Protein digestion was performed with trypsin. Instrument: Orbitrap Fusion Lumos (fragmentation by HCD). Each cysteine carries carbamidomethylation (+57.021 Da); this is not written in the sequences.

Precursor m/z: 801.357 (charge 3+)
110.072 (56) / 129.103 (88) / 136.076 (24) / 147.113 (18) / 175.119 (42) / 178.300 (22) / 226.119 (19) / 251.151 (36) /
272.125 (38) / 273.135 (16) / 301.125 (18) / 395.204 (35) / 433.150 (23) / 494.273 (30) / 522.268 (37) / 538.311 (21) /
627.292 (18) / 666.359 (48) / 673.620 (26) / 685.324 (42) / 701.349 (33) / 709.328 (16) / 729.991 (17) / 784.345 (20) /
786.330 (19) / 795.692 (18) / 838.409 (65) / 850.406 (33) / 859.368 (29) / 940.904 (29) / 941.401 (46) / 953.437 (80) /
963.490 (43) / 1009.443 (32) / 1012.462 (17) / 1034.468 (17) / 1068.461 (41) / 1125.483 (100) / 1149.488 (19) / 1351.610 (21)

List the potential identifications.
VDGLHYFSDDKGN[Deamidated]DGDQTYVR
Conf.: almost certain, 99%

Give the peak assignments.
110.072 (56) [imm. H] / 129.103 (88) [unknown] / 136.076 (24) [imm. Y] / 147.113 (18) [unknown] / 175.119 (42) [y1] / 178.300 (22) [unknown] / 226.119 (19) [unknown] / 251.151 (36) [LH internal] /
272.125 (38) [b3] / 273.135 (16) [unknown] / 301.125 (18) [unknown] / 395.204 (35) [unknown] / 433.150 (23) [unknown] / 494.273 (30) [a5] / 522.268 (37) [b5] / 538.311 (21) [unknown] /
627.292 (18) [y11++] / 666.359 (48) [y5] / 673.620 (26) [unknown] / 685.324 (42) [unknown] / 701.349 (33) [unknown] / 709.328 (16) [unknown] / 729.991 (17) [y19+++] / 784.345 (20) [unknown] /
786.330 (19) [unknown] / 795.692 (18) [unknown] / 838.409 (65) [y7] / 850.406 (33) [unknown] / 859.368 (29) [y15++] / 940.904 (29) [y16++] / 941.401 (46) [y16++ 13C] / 953.437 (80) [y8] /
963.490 (43) [unknown] / 1009.443 (32) [unknown] / 1012.462 (17) [unknown] / 1034.468 (17) [b9] / 1068.461 (41) [y9] / 1125.483 (100) [y10] / 1149.488 (19) [b10] / 1351.610 (21) [unknown]